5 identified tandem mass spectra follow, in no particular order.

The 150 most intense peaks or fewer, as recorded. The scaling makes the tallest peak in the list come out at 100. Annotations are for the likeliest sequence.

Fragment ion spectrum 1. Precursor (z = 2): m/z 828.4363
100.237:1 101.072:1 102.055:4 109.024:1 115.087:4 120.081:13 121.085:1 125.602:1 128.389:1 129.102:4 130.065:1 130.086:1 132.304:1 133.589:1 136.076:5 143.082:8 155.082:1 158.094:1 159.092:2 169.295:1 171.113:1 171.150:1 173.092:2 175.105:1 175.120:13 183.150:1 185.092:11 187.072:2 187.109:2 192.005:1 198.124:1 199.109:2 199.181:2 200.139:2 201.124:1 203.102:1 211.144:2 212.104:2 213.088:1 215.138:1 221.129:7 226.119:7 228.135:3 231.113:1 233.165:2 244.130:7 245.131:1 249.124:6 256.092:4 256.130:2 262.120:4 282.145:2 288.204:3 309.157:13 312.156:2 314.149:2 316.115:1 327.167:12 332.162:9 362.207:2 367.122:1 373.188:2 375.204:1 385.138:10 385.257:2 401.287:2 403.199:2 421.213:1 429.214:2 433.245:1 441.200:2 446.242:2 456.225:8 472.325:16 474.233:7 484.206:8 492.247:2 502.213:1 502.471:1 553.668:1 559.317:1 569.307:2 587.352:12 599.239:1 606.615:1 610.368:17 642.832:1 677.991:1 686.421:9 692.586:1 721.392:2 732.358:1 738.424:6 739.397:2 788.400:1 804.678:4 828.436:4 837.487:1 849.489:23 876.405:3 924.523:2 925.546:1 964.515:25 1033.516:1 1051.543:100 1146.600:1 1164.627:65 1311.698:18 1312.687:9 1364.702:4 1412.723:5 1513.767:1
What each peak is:
y1 +R: 175.120
y2 +L: 288.204
y3 +L: 401.287
y4 +A: 472.325
y5 +D: 587.352
y6 +V: 686.421
y7 +Y: 849.489
y8 +D: 964.515
y9 +S: 1051.543
y10 +L: 1164.627
y11 +F: 1311.698
b2 +AA: 143.082
b3 +T: 244.130
b5 +TF: 492.247
y1-NH3: 158.094
b3-H2O: 226.119
b4-H2O: 327.167
b5-H2O: 474.233
a2: 115.087
parent++: 828.436
internal-AT-H2O: 155.082
internal-AT: 173.092
internal-TT-H2O: 185.092
internal-DA: 187.072
internal-LS: 201.124
internal-TT: 203.102
internal-TF-CO: 221.129
internal-TF-H2O: 231.113
internal-TF: 249.124
internal-TFL: 362.207
F immonium: 120.081
Y immonium: 136.076
F immonium M+1: 121.085
b3 M+1: 245.131
Putative IDs: {"AATTFLSDYVDALLR": 0.99}
Formula: C75H118N18O24; Monoisotopic mass: 1654.8566 Da; Bonds covered: 13 of 14; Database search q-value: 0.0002; Source protein: Protein transport protein Sec24C, putative (Tb03.1J15.730, Q57XV4)

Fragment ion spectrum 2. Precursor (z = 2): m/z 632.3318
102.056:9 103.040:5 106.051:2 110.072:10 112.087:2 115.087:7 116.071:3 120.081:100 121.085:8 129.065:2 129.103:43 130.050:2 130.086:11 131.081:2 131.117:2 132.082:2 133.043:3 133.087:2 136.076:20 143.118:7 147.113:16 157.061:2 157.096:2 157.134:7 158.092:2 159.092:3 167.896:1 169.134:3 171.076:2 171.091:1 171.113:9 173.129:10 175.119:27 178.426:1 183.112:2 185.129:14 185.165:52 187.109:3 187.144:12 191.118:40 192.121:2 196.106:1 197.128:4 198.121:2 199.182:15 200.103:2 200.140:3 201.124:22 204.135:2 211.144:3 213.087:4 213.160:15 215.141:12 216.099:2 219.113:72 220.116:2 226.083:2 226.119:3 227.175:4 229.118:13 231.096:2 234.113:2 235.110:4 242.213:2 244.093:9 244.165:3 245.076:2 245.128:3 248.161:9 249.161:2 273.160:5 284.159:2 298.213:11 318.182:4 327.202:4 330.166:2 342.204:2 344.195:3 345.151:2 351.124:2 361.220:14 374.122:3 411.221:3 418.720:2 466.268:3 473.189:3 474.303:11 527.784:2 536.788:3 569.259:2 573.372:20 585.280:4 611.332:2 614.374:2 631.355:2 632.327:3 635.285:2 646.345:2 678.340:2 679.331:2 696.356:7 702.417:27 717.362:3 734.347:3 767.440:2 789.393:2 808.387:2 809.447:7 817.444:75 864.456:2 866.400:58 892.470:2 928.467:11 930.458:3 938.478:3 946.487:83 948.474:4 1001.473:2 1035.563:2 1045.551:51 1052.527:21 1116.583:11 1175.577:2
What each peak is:
y1 +R: 175.119
y3 +SV: 361.220
y4 +I: 474.303
y5 +V: 573.372
y6 +E: 702.417
y7 +D: 817.444
y8 +E: 946.487
y9 +V: 1045.551
y10 +A: 1116.583
b2 +FA: 219.113
b3 +V: 318.182
y1-NH3: 158.092
y3-NH3: 344.195
y8-H2O: 928.467
a2: 191.118
internal-AV-CO: 143.118
internal-AV: 171.113
internal-IS-CO: 173.129
internal-IS-H2O: 183.112
internal-VI-CO: 185.165
internal-SV: 187.109
internal-IS: 201.124
internal-VI: 213.160
internal-VE: 229.118
internal-ED: 245.076
internal-EVI: 342.204
internal-EDE: 374.122
internal-VEDE: 473.189
E immonium: 102.056
R-NH3 immonium: 112.087
F immonium: 120.081
F immonium M+1: 121.085
a2 M+1: 192.121
b2 M+1: 220.116
Putative IDs: {"FAVEDEVISVR": 0.99}
Formula: C56H90N14O19; Monoisotopic mass: 1262.6507 Da; Bonds covered: 9 of 10; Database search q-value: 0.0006; Source protein: MYND-type domain-containing protein (Tb11.01.8400, Q381B9)

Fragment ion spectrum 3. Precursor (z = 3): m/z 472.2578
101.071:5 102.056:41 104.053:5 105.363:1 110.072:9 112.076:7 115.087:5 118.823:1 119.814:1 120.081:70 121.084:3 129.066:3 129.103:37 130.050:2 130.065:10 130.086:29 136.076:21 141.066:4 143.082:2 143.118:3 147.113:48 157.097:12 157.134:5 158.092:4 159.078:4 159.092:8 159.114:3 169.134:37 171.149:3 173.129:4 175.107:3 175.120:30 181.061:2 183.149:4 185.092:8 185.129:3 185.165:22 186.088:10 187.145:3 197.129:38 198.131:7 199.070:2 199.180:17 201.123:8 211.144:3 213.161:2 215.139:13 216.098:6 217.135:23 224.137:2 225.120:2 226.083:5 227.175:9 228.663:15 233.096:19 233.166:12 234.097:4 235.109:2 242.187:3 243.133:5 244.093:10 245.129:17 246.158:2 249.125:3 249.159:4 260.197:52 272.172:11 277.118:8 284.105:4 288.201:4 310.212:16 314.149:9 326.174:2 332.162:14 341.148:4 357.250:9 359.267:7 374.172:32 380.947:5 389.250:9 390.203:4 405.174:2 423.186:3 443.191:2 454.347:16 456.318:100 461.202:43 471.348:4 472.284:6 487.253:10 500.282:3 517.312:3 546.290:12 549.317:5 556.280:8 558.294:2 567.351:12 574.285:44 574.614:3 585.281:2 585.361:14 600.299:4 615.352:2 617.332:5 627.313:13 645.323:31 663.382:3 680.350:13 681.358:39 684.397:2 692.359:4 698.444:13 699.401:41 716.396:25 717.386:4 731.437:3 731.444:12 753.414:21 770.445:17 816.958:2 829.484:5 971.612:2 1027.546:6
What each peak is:
y1 +K: 147.113
y2 +L: 260.197
y3 +V: 359.267
y4 +P: 456.318
y4++: 228.663
y5 +E: 585.361
y6 +N: 699.401
y7 +A: 770.445
b2 +SP: 185.092
b3 +F: 332.162
b4 +E: 461.202
b5 +L: 574.285
b6 +A: 645.323
y1-H2O: 129.103
y1-NH3: 130.086
y2-H2O: 242.187
y5-H2O: 567.351
y7-NH3: 753.414
b3-H2O: 314.149
b4-H2O: 443.191
b5-H2O: 556.280
b6-H2O: 627.313
a2: 157.097
a5: 546.290
a6: 617.332
internal-AA-CO: 115.087
internal-AA: 143.082
internal-LA-CO: 157.134
internal-AN-CO: 158.092
internal-PV-CO: 169.134
internal-LA: 185.129
internal-VL-CO: 185.165
internal-AN: 186.088
internal-PV: 197.129
internal-VL: 213.161
internal-EL-CO: 215.139
internal-NE-CO: 216.098
internal-PF-CO: 217.135
internal-NE-H2O: 226.083
internal-EL: 243.133
internal-NE: 244.093
internal-PF: 245.129
internal-FE-CO: 249.125
internal-FE: 277.118
internal-PVL: 310.212
internal-NEP: 341.148
internal-PFE: 374.172
internal-FEL: 390.203
internal-PFEL: 487.253
internal-PFELA: 558.294
E immonium: 102.056
F immonium: 120.081
F immonium M+1: 121.084
internal-PV M+1: 198.131
Putative IDs: {"SPFELAANEPVLK": 0.99}
Formula: C65H103N15O20; Monoisotopic mass: 1413.7504 Da; Bonds covered: 11 of 12; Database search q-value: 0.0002; Source protein: PIH1 N-terminal domain-containing protein (Tb10.389.0670, Q388W0)

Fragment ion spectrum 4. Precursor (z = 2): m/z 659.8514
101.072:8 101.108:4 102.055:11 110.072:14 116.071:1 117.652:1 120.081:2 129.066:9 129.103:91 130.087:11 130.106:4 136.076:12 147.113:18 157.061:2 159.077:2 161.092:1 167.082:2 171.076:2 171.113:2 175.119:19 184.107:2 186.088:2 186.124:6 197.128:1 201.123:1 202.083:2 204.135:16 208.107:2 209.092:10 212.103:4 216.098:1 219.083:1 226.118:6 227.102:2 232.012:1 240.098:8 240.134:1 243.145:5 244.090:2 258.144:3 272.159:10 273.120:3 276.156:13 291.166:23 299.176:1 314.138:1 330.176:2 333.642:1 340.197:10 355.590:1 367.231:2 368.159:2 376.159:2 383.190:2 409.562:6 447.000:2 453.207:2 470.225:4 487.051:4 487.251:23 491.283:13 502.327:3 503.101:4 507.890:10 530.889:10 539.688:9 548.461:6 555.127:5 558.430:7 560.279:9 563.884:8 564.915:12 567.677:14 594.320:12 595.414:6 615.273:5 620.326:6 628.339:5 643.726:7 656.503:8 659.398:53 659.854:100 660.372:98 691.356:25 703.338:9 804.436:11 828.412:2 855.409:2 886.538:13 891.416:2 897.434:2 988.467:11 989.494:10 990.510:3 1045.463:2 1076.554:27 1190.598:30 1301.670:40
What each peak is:
y1 +K: 147.113
y2 +G: 204.135
y3 +S: 291.166
y5 +SL: 491.283
y6 +E: 620.326
y7 +A: 691.356
y8 +L: 804.436
y11 +SGQ: 1076.554
y12 +N: 1190.598
b2 +KN: 243.145
b3 +S: 330.176
b6 +GQL: 628.339
b8 +AE: 828.412
y1-H2O: 129.103
y1-NH3: 130.087
y2-H2O: 186.124
b2-NH3: 226.118
b9-H2O: 897.434
a1: 101.108
parent++: 659.854
internal-LSG-H2O: 240.134
internal-LSG: 258.144
internal-SGQ: 273.120
Q immonium: 101.072
E immonium: 102.055
y1-H2O M+1: 130.106
Putative IDs: {"KNSGQLAESLSGK": 0.99}
Formula: C54H95N17O21; Monoisotopic mass: 1317.6888 Da; Bonds covered: 10 of 12; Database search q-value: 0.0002; Source protein: Uncharacterized protein (Tb03.48K5.60, Q582S6)

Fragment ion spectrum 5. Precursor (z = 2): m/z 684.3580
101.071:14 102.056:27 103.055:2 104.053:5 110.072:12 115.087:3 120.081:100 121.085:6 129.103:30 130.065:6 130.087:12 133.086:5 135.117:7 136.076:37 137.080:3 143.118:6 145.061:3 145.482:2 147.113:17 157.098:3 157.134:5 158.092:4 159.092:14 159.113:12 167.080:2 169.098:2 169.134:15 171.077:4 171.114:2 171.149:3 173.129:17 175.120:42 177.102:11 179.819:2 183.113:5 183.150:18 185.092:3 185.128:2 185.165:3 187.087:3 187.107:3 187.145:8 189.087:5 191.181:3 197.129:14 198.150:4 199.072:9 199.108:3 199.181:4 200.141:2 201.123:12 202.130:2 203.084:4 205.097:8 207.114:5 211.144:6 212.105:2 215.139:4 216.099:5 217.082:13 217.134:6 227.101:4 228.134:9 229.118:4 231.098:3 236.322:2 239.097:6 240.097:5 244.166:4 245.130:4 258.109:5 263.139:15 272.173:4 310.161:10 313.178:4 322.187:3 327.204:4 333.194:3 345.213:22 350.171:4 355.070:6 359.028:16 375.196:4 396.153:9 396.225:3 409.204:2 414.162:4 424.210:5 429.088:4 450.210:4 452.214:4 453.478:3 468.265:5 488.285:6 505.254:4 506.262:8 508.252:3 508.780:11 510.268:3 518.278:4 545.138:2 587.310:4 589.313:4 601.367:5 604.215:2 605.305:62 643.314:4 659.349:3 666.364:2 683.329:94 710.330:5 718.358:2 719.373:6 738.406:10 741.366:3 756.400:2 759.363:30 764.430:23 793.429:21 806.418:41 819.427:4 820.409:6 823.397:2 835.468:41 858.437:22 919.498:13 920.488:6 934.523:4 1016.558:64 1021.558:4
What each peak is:
y1 +R: 175.120
y4 +GSW: 505.254
y6 +LT: 719.373
y7 +S: 806.418
y8 +L: 919.498
y9 +P: 1016.558
y9++: 508.780
b2 +GF: 205.097
b9: 920.488
y1-NH3: 158.092
b2-H2O: 187.087
a2: 177.102
F immonium: 120.081
W immonium: 159.092
F immonium M+1: 121.085
Putative IDs: {"GFFPLSLTGSWR": 0.99}
Formula: C66H94N16O16; Monoisotopic mass: 1366.7034 Da; Bonds covered: 8 of 11; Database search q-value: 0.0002; Source protein: EF-hand domain-containing protein (Tb03.1J15.750, Q57XV3)

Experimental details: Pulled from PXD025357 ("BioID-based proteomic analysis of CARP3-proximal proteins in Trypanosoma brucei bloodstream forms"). Sample origin: Trypanosoma brucei. The study asks which proteins lie close to the flagellar tip protein CARP3, which is needed for social motility and tsetse fly salivary gland colonization in Trypanosoma brucei. Digestion enzyme: trypsin. Instrument for these spectra: Q Exactive. These are deconvoluted peaks, so an ion of higher charge, the precursor included, can appear at its 1+ m/z.